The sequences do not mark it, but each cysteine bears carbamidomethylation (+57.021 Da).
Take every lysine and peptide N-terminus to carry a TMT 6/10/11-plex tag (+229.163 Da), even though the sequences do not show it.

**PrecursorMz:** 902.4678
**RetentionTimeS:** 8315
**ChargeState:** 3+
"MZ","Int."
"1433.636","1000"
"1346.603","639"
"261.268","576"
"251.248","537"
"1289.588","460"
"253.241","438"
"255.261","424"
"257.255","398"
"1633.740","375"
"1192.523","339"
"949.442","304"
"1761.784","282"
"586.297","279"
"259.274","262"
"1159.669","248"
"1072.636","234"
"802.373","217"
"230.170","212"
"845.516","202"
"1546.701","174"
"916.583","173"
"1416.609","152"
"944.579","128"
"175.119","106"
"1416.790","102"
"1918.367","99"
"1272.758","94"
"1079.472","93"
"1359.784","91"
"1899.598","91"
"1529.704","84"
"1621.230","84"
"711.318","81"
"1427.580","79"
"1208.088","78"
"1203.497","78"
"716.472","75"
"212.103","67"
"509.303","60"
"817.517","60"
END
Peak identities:
m/z 175.119: y1
m/z 212.103: internal-PN
m/z 230.170: whole tag
m/z 586.297: y4
m/z 716.472: b2
m/z 802.373: y6
m/z 817.517: a3
m/z 845.516: b3
m/z 916.583: a4
m/z 944.579: b4
m/z 949.442: y7
m/z 1072.636: b5
m/z 1159.669: b6
m/z 1192.523: y9
m/z 1272.758: b7
m/z 1289.588: y10
m/z 1346.603: y11
m/z 1359.784: b8
m/z 1416.609: y12-NH3
m/z 1416.790: b9
m/z 1433.636: y12
m/z 1529.704: y13-NH3
m/z 1546.701: y13
m/z 1633.740: y14
m/z 1761.784: y15
Shortlist:
1) KEEVQSLSGPNEFSEFYTR [99%]
Elemental formula: C115[13C]8H187N27[15N]2O39 | Theoretical neutral mass: 2704.3750 Da | Precursor error: +2.4 ppm | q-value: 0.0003 | Source protein: Splicing factor 3A subunit 3 (MGAL_10B023730, A0A8B6FGC6) | Location: 69-87 | Order not shown by the fragments: K1-E2, N11-E12, S14-E15, F16-T18

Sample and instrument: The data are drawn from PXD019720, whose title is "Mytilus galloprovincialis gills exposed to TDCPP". This sample is of Mytilus galloprovincialis origin. Experimental condition: run type: fraction series; material: gills; mixed conditions: control, solvent control (acetone) and TDCPP 10 µg/L at 7 and 28 days; extract: high pH reversed-phase peptide fraction; fraction: fraction 4. The sample was digested using trypsin. Note that the instrument was LTQ Orbitrap Elite.